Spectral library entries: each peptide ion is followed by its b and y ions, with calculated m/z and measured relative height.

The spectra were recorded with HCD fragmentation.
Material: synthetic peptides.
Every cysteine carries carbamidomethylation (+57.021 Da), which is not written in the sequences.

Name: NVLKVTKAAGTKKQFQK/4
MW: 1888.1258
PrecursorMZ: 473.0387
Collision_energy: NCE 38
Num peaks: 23
147.113 999 y1
214.119 205 b2
275.171 102 y2
327.203 51 b3
339.700 26 y5^2
403.748 51 y6^2
422.240 179 y3
454.272 77 y7^2
482.782 128 y8^2
518.301 179 y9^2
521.651 102 y14^3
550.298 128 y4
553.819 307 y10^2
617.867 179 y11^2
668.391 230 y12^2
678.393 205 y5
717.925 230 y13^2
781.972 102 y14^2
806.488 51 y6
907.536 51 y7
964.557 77 y8
1035.595 102 y9
1106.632 102 y10

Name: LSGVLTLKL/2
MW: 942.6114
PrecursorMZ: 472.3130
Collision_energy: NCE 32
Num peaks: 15
132.102 150 y1
201.123 500 b2
258.145 150 b3
260.197 739 y2
343.744 10 y6^2
357.213 200 b4
373.281 260 y3
470.297 30 b5
474.329 420 y4
571.345 130 b6
587.413 470 y5
686.481 70 y6
743.503 709 y7
812.524 140 b8
830.535 999 y8

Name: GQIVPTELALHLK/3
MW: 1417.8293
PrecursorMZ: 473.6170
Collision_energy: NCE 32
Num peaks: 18
147.113 50 y1
186.087 719 b2
260.197 90 y2
299.171 190 b3
347.734 30 y6^2
397.256 180 y3
398.240 50 b4
462.779 40 y8^2
510.340 150 y4
511.306 999 y9^2
560.840 90 y10^2
581.377 280 y5
694.461 220 y6
725.383 20 b7
823.504 260 y7
924.551 300 y8
1021.604 260 y9
1022.588 140 b10

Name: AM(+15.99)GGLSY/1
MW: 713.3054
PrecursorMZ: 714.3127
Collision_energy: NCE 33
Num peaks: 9
182.081 110 y1
219.080 500 b2
269.113 739 y2
276.101 240 b3
333.123 999 b4
446.207 340 b5
496.240 90 y5
533.239 140 b6
643.276 40 y6

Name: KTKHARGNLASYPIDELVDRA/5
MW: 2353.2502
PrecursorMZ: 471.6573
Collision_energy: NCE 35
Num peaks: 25
181.095 12 y3^2
230.150 37 b2
230.629 49 y4^2
246.156 259 y2
287.171 49 y5^2
336.202 37 b9^3
359.881 49 b10^3
361.183 382 y3
388.891 99 b11^3
443.246 62 b12^3
447.257 62 b8^2
460.251 851 y4
475.597 37 b13^3
503.799 136 b9^2
514.275 37 y9^2
539.317 247 b10^2
573.336 333 y5
582.833 999 b11^2
664.365 654 b12^2
665.365 210 b18^3
702.378 148 y6
712.891 25 b13^2
769.434 37 b14^2
817.405 321 y7
826.947 62 b15^2

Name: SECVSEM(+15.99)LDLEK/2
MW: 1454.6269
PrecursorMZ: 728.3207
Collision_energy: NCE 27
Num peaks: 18
147.113 80 y1
217.082 250 b2
276.155 80 y2
377.113 509 b3
389.239 90 y3
476.181 90 b4
490.734 10 y8^2
504.266 110 y4
563.213 30 b5
617.350 80 y5
620.283 320 y10^2
764.386 120 y6
839.291 10 b7
893.428 160 y7
980.461 999 y8
1067.402 10 b9
1079.529 290 y9
1239.560 190 y10